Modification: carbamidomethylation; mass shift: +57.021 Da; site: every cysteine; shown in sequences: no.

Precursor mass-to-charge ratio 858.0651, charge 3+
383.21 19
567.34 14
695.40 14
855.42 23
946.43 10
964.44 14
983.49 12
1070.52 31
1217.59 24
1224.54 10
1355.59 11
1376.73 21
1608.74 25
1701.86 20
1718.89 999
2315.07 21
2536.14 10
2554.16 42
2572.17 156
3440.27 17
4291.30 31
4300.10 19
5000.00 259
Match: EQTADKQYPYMFSQCQAIHAR (fairly high)
Chemical formula: C111H166N32O35S2
Matched intensity: 21%
Bond coverage: 10 of 20
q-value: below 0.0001
Precursor neutral mass: 2571.173 Da
Assignments:
- y3, 383.21
- y5, 567.34
- y6, 695.40
- y7, 855.42
- b8-H2O, 946.43
- b8, 964.44
- y8, 983.49
- y9, 1070.52
- y10, 1217.59
- b10, 1224.54
- b11, 1355.59
- y13, 1608.74
- y19, 2315.07
- p, 2572.17

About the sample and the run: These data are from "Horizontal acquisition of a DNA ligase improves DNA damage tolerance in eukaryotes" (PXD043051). The specimen is from Adineta vaga. Experimental condition: material: whole animal soluble protein extract. Digest: trypsin. Mass spectrometer used: timsTOF Pro.